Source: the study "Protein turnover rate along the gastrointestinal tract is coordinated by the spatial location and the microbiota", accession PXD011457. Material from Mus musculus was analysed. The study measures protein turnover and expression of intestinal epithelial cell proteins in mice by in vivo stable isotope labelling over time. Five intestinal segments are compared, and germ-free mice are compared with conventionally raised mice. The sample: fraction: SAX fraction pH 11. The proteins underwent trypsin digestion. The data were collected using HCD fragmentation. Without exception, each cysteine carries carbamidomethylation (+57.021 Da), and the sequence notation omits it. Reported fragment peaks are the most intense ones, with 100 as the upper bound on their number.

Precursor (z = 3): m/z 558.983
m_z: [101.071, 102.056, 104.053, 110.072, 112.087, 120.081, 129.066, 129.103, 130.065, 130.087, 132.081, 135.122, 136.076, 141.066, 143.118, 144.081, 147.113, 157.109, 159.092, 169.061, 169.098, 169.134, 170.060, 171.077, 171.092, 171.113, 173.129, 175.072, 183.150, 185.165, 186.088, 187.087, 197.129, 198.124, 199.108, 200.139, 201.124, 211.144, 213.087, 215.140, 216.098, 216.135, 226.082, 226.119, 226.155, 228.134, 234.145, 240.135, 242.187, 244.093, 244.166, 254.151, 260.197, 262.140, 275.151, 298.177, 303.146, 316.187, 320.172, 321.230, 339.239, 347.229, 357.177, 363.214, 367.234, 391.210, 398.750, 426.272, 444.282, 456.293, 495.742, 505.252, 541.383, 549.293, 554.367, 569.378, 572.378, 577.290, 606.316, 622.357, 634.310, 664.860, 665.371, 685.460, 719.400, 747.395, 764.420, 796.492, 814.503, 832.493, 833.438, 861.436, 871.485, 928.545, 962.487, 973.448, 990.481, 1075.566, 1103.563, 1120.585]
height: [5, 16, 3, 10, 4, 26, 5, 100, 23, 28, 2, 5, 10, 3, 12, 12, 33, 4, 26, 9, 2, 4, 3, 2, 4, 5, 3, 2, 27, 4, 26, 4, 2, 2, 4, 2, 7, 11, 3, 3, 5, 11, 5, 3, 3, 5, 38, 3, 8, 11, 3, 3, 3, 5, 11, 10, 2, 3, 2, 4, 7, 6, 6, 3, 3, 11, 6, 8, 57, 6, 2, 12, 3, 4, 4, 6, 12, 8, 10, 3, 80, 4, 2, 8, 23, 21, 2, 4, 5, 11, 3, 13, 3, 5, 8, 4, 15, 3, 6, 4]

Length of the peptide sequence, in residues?
The peptide has 14 residues.

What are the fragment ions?
147.113 is y1; 234.145 is y2; 347.229 is y3; 444.282 is y4; 572.378 is y5; 685.460 is y6; 814.503 is y7; 928.545 is y8; 320.172 is b2; 391.210 is b3; 577.290 is b4; 634.310 is b5; 747.395 is b6; 861.436 is b7; 990.481 is b8; 495.742 is b8++; 1103.563 is b9; 664.860 is b11++; 129.103 is y1-H2O; 130.087 is y1-NH3; 216.135 is y2-H2O; 426.272 is y4-H2O; 554.367 is y5-H2O; 796.492 is y7-H2O; 398.750 is y7-H2O++; 303.146 is b2-NH3; 973.448 is b8-NH3; 363.214 is a3; 549.293 is a4; 606.316 is a5; 719.400 is a6; 833.438 is a7; 962.487 is a8; 1075.566 is a9; 143.118 is int. GL-CO; 171.113 is int. GL; 173.129 is int. IS-CO; 183.150 is int. PI-CO; 200.139 is int. LN-CO; 201.124 is int. IS; 211.144 is int. PI; 216.098 is int. NE-CO; 226.082 is int. NE-H2O; 226.155 is int. KP; 228.134 is int. LN; 242.187 is int. LK; 244.093 is int. NE; 298.177 is int. PIS; 339.239 is int. LKP; 357.177 is int. LNE; 102.056 is immonium E; 112.087 is immonium R-NH3; 136.076 is immonium Y; 159.092 is immonium W

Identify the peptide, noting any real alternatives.
RYAWGLNELKPISK
Reliability: 99%
Not ruled out: -

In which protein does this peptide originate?
Mannosyl-oligosaccharide 1,2-alpha-mannosidase IA (Man1a1, P45700), residues 214 to 227 (shared; other genes: 1).

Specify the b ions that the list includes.
b2, b3, b4, b5, b6, b7, b8, b9 and b11.

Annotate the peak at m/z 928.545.
That peak, m/z 928.545, is y8: the last 8 residues (NELKPISK), charge 1+.